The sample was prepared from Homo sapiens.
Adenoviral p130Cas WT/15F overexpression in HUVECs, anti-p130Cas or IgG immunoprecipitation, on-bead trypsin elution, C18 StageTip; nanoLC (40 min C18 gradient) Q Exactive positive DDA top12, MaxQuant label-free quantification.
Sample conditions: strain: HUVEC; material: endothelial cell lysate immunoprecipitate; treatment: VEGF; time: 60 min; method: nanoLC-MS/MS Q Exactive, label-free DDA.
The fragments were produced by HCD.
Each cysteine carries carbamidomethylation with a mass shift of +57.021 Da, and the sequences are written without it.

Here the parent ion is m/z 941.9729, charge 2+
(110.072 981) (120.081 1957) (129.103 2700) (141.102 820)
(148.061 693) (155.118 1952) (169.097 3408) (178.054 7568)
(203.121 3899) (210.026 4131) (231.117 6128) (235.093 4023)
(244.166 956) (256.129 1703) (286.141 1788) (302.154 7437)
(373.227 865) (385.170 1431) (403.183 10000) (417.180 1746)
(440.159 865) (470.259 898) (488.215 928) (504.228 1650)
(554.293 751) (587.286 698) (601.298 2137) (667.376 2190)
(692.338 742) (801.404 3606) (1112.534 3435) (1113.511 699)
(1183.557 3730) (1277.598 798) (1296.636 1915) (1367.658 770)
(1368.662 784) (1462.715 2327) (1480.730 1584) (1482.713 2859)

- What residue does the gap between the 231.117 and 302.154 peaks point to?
  Difference 71.037, in line with alanine (A) (residue mass 71.037).

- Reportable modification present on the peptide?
  No, none to report.

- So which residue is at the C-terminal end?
  The residue is glutamate (E).

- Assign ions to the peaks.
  {"110.072": "imm H", "141.102": "internal-PA-CO", "148.061": "y1", "169.097": "internal-PA", "203.121": "a2", "231.117": "b2", "235.093": "y2", "256.129": "internal-PAS", "286.141": "internal-AVD", "302.154": "b3", "385.170": "y4-H2O", "403.183": "y4", "417.180": "internal-MAVD", "504.228": "y5", "587.286": "b6", "801.404": "y8", "1112.534": "y11", "1183.557": "y12", "1296.636": "y13", "1367.658": "y14", "1368.662": "y14 M+1", "1462.715": "b15-H2O", "1480.730": "b15", "1482.713": "y15"}

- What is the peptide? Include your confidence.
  {"VMAVDALASSHPLSTPASE": "99%"}

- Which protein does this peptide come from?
  Aminopeptidase N (ANPEP, P15144), residues 443 to 461.

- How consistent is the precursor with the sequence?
  The calculated m/z equals 941.9644; accordingly, the error equals +9.0 ppm.